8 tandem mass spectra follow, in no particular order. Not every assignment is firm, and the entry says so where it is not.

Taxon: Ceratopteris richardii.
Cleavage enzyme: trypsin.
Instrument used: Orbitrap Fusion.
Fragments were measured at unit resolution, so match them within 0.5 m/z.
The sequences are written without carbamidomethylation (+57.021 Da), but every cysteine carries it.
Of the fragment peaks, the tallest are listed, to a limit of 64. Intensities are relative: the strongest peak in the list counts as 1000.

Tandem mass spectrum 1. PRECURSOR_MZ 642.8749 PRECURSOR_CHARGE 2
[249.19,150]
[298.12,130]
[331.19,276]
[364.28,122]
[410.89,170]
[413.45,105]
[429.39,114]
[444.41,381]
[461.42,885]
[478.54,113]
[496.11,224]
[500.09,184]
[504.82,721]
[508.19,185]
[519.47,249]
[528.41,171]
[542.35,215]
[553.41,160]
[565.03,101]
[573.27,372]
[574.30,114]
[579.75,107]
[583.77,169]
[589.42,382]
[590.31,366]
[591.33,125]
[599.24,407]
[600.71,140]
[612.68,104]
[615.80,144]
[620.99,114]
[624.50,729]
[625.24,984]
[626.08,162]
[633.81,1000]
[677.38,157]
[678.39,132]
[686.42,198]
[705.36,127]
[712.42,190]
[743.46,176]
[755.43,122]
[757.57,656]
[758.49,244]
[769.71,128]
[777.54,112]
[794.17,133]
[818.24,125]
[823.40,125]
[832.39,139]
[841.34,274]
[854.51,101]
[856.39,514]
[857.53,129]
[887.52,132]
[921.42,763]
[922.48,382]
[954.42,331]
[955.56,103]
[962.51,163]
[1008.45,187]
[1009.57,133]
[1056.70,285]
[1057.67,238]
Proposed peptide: VESLVAIEIPSK [near certain, 99%]
Molecular formula: C58H101N13O19
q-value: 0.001
Protein match: Uncharacterized protein (KP509_34G055000, A0A8T2QK62)
Species: Ceratopteris richardii
Peaks accounted for: 298.12 is b3-H2O; 331.19 is y3; 444.41 is y4; 528.41 is b5; 573.27 is y5; 574.30 is y5 13C; 599.24 is b6; 633.81 is precursor-H2O^2; 686.42 is y6; 712.42 is b7; 757.57 is y7; 758.49 is y7 13C; 823.40 is b8-H2O; 841.34 is b8; 856.39 is y8; 857.53 is y8 13C; 954.42 is b9; 955.56 is b9 13C; 1056.70 is y10; 1057.67 is y10 13C

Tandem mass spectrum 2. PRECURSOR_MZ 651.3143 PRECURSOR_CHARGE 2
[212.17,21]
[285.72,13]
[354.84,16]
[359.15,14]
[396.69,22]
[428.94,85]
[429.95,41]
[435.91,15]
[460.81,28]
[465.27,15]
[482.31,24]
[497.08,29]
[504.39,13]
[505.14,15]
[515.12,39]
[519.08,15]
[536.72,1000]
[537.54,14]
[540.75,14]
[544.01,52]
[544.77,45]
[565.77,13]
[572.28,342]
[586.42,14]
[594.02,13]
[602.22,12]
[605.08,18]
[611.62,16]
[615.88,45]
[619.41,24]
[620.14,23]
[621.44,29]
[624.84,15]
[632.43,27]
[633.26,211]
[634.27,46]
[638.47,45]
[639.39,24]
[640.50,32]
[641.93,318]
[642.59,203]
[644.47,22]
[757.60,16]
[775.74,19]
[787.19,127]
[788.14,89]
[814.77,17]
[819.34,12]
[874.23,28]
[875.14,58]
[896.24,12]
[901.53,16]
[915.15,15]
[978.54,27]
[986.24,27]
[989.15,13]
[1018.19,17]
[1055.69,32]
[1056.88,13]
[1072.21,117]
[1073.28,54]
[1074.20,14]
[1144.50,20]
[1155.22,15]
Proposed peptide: GTAPTSPGEDIEK [near certain, 99%]
Molecular formula: C54H88N14O23
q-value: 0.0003
Protein match: Phenylalanine ammonia-lyase (KP509_14G035200, A0A8T2T734)
Species: Ceratopteris richardii
Peaks accounted for: 428.94 is y8-H2O^2 or y8-NH3^2; 497.08 is b6-H2O; 515.12 is b6; 536.72 is y10^2; 572.28 is y11^2; 633.26 is y5; 634.27 is y5 13C; 641.93 is precursor-H2O^2; 787.19 is y7; 874.23 is y8; 1072.21 is y10; 1073.28 is y10 13C

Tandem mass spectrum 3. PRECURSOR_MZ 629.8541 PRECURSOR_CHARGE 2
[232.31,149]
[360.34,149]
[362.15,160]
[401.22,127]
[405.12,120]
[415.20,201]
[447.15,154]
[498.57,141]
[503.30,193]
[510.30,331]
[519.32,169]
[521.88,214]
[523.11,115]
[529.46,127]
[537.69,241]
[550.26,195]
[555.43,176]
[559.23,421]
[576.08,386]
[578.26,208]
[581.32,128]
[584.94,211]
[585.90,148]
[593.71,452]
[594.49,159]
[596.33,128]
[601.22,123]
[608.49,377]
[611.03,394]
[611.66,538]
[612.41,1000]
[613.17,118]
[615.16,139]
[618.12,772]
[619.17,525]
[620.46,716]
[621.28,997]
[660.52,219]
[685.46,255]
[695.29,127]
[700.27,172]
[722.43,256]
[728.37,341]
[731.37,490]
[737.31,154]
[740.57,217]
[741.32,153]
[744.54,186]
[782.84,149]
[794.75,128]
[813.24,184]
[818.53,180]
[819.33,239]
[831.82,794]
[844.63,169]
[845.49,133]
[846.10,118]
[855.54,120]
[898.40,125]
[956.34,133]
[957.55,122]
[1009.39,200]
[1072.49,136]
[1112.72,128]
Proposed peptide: SVDILIVDTAGR [near certain, 99%]
Molecular formula: C54H95N15O19
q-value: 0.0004
Protein match: signal-recognition-particle GTPase (KP509_03G060800, A0A8T2V0E2)
Species: Ceratopteris richardii
Peaks accounted for: 232.31 is y2; 415.20 is b4; 510.30 is b5-H2O; 519.32 is y5; 618.12 is y6; 621.28 is precursor-H2O^2; 722.43 is b7-H2O; 731.37 is y7; 740.57 is b7; 844.63 is y8; 855.54 is b8; 956.34 is b9; 1072.49 is y10

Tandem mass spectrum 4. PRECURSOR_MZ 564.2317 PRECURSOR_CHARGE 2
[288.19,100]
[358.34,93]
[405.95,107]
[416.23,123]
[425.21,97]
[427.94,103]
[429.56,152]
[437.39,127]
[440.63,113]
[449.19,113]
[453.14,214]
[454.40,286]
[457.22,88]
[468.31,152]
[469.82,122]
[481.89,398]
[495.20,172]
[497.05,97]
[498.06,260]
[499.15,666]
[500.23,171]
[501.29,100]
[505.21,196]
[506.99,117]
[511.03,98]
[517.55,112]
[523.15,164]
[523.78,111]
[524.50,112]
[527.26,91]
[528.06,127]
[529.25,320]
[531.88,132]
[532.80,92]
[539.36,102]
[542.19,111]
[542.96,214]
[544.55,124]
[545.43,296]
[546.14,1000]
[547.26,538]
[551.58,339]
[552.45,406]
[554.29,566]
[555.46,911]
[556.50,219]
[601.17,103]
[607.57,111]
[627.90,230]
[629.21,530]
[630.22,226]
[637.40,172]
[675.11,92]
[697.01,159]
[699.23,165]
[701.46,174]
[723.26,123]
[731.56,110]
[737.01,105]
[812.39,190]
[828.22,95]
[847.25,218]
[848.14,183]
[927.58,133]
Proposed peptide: AVEEAEAM(+15.99)FD [near certain, 99%]
Molecular formula: C47H70N10O20S
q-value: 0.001
Peaks accounted for: 427.94 is y3; 499.15 is y4; 555.46 is precursor-H2O^2; 629.21 is b6; 630.22 is b6 13C; 699.23 is y6; 828.22 is y7; 847.25 is b8

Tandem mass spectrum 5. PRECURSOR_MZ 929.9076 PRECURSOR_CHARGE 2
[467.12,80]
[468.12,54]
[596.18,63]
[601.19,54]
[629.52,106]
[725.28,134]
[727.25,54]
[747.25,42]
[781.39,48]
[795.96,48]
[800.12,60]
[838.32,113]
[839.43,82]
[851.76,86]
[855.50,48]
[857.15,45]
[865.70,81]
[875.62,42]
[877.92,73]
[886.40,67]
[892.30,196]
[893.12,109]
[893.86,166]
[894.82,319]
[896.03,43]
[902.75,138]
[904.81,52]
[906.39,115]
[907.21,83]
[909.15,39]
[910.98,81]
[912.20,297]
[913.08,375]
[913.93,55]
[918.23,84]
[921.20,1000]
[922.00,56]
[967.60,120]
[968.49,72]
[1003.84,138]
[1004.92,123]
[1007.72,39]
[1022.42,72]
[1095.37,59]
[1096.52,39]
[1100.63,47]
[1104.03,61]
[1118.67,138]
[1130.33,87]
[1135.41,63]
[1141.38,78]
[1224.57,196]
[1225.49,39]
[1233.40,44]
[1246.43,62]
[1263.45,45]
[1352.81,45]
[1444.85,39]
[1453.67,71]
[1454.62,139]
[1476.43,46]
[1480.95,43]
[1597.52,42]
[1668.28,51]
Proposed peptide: QNYTQEQELEEYER [near certain, 99%]
Molecular formula: C78H115N21O32
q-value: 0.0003
Protein match: Pyruvate phosphate dikinase AMP/ATP-binding domain-containing protein (KP509_12G037200, A0A8T2TI61)
Species: Ceratopteris richardii
Peaks accounted for: 467.12 is y3; 596.18 is y4; 725.28 is y5; 727.25 is y11^2; 747.25 is b6-NH3; 838.32 is y6; 865.70 is y13^2; 892.30 is b7; 893.12 is b7 13C; 921.20 is precursor-H2O^2; 967.60 is y7; 968.49 is y7 13C; 1095.37 is y8; 1096.52 is y8 13C; 1224.57 is y9; 1225.49 is y9 13C; 1246.43 is b10-NH3; 1263.45 is b10; 1453.67 is y11

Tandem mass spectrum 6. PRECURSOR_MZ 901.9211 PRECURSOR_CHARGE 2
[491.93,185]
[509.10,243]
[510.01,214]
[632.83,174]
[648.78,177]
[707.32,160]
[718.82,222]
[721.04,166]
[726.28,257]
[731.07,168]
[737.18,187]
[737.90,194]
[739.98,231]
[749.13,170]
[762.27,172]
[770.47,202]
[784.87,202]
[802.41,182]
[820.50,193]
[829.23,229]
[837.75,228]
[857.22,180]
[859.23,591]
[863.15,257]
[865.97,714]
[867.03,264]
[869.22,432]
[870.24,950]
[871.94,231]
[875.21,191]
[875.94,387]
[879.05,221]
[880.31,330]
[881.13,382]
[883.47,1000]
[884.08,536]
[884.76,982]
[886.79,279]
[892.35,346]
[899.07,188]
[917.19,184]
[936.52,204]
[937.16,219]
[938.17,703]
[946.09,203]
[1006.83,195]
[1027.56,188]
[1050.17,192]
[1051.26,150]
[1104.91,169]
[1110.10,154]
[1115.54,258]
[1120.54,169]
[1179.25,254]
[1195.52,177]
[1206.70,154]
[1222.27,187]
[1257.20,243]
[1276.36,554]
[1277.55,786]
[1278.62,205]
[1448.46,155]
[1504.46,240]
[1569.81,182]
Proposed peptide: GLGAGGNPEIGMSAAEESR [very likely, 90%]
Molecular formula: C72H119N23O29S
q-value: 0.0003
Protein match: Uncharacterized protein (KP509_32G068700, A0A8T2QUD8)
Species: Ceratopteris richardii
Peaks accounted for: 509.10 is b7-H2O; 731.07 is y7-H2O; 749.13 is y7; 863.15 is y8-NH3; 880.31 is y8; 937.16 is y9; 1050.17 is y10; 1051.26 is y10 13C; 1179.25 is y11; 1276.36 is y12; 1504.46 is y15

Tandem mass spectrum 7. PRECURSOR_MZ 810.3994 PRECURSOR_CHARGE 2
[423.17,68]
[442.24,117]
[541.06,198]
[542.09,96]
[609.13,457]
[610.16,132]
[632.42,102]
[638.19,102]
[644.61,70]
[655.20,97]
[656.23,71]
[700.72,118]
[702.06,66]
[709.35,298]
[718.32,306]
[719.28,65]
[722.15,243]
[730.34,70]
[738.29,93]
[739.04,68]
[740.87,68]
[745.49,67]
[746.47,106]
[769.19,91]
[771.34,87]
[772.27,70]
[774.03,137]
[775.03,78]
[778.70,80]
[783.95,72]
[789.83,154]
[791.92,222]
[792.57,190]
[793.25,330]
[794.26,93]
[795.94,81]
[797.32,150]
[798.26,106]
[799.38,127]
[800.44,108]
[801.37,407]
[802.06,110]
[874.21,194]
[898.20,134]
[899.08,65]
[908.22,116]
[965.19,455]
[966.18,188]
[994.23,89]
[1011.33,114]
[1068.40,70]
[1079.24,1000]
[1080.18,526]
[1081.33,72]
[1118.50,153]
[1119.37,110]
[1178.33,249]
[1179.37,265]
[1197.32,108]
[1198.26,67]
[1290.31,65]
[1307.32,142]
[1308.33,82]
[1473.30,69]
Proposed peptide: LAQEVNGDALGEEFK [toss-up, 50%]; or IAQEVNGDALGEEFK [toss-up, 50%]
The I/L forms fit the peaks equally well.
Peaks accounted for for the first candidate: 423.17 is y3; 541.06 is b5; 542.09 is b5 13C; 609.13 is y5; 610.16 is y5 13C; 638.19 is b6-NH3; 655.20 is b6; 718.32 is y13^2; 722.15 is y6; 793.25 is y7; 794.26 is y7 13C; 801.37 is precursor-H2O^2; 898.20 is b9; 899.08 is b9 13C; 908.22 is y8; 965.19 is y9; 966.18 is y9 13C; 994.23 is b10-NH3; 1011.33 is b10; 1068.40 is b11; 1079.24 is y10; 1080.18 is y10 13C; 1178.33 is y11; 1179.37 is b12-H2O; 1197.32 is b12; 1198.26 is b12 13C; 1290.31 is y12-NH3; 1307.32 is y12; 1308.33 is y12 13C

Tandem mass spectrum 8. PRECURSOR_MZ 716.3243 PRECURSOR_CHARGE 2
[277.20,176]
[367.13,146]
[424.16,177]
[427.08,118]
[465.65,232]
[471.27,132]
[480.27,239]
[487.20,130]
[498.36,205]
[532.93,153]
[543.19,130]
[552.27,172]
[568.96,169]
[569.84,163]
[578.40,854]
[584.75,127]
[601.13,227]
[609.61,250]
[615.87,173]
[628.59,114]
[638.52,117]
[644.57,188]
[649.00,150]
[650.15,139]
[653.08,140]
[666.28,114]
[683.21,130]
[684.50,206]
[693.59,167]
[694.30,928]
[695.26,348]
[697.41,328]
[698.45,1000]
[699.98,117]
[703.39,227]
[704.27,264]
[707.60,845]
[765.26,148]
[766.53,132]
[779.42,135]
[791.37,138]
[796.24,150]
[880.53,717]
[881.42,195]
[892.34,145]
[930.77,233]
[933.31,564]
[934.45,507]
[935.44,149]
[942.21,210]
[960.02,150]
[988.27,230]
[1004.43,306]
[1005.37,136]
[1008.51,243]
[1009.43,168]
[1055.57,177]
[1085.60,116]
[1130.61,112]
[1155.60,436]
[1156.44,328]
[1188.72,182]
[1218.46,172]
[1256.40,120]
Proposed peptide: FEFQDAPSYAEK [near certain, 99%]
Molecular formula: C66H90N14O22
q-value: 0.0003
Protein match: Tocopherol cyclase (KP509_31G020300, A0A8T2QW07)
Species: Ceratopteris richardii
Peaks accounted for: 277.20 is b2; 424.16 is b3; 552.27 is b4; 578.40 is y10^2; 694.30 is y6; 695.26 is y6 13C; 707.60 is precursor-H2O^2; 765.26 is y7; 880.53 is y8; 881.42 is y8 13C; 1008.51 is y9; 1009.43 is y9 13C; 1085.60 is b9; 1155.60 is y10